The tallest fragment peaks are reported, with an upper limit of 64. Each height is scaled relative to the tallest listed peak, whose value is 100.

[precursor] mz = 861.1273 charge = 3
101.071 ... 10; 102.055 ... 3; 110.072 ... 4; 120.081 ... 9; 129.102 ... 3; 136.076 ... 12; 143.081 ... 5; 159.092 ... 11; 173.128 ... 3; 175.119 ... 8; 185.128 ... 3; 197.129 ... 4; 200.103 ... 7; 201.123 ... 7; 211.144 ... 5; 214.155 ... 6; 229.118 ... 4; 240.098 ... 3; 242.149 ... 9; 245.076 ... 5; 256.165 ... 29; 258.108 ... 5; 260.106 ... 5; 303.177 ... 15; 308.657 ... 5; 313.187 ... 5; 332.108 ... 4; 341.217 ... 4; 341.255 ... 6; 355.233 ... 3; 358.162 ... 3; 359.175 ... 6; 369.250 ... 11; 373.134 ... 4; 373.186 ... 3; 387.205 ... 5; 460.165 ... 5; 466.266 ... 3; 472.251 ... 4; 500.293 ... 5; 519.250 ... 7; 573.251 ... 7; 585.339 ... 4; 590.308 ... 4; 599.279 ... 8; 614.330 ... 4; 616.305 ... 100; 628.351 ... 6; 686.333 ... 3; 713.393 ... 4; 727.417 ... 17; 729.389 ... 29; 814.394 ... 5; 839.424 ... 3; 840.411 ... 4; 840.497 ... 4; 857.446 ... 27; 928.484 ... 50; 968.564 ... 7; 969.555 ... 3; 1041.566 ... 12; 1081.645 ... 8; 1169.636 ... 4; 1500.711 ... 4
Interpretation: AALIMQVLQLSDEQIAQLPSEQR (prob. 0.99)
PTMs: none
Theoretical neutral mass: 2580.3581 Da
Error: +0.7 ppm
Intensity explained: 81%
Precursor neutral mass: 2580.360 Da
Order taken from the database: S11-E13, S20-E21
Assignments:
175.119,y1
303.177,y2
519.250,y4
616.305,y5
308.657,y5++
729.389,y6
857.446,y7
928.484,y8
1041.566,y9
1169.636,y10
143.081,b2
256.165,b3
369.250,b4
500.293,b5
628.351,b6
727.417,b7
840.497,b8
968.564,b9
1081.645,b10
599.279,y5-NH3
341.255,a4
173.128,internal-LS-CO
185.128,internal-AL
200.103,internal-AQ
201.123,internal-LS
211.144,internal-LP
214.155,internal-LQ-CO
240.098,internal-EQ-H2O
242.149,internal-LQ
245.076,internal-DE
258.108,internal-EQ
260.106,internal-MQ
313.187,internal-QIA
332.108,internal-SDE
341.217,internal-QVL
355.233,internal-LQL
359.175,internal-MQV
373.134,internal-DEQ
460.165,internal-SDEQ
101.071,Q immonium
102.055,E immonium

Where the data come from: The sample comes from Drosophila melanogaster. Cleavage enzyme: trypsin. Acquisition details: instrument Q Exactive, fragmentation HCD.